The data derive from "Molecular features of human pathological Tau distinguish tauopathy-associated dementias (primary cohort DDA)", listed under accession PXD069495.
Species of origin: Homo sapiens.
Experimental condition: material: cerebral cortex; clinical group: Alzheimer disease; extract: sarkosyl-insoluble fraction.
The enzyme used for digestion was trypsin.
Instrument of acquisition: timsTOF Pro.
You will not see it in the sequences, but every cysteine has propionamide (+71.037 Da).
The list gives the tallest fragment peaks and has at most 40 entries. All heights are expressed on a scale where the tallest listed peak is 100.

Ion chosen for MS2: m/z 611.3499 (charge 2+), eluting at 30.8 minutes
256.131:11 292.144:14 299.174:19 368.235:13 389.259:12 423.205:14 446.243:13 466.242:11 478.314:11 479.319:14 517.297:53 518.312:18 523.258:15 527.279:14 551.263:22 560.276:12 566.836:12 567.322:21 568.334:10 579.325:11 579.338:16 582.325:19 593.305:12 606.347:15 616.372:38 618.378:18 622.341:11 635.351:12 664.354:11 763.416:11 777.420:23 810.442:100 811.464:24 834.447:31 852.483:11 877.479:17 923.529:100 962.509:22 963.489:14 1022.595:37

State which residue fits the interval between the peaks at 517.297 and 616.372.
The interval measures 99.075 and matches valine (V), residue mass 99.068.

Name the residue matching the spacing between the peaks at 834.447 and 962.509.
They sit 128.062 apart, and that matches glutamine (Q) (residue mass 128.059).

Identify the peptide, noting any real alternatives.
AQVLGHVEQLK
Estimated confidence: 99%
Lower-ranked matches: -

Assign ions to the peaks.
517.297 (y4); 616.372 (y5); 810.442 (y7); 923.529 (y8); 1022.595 (y9); 299.174 (b3); 606.347 (b6); 834.447 (b8); 962.509 (b9); 566.836 (y10-H2O 2+); 567.322 (y10-NH3 2+)

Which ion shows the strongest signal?
m/z 923.529 is assigned as y8, that is, the last 8 residues (LGHVEQLK), charge 1+.

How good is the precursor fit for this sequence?
Error in ppm: -2.0 (calculated m/z 611.3511).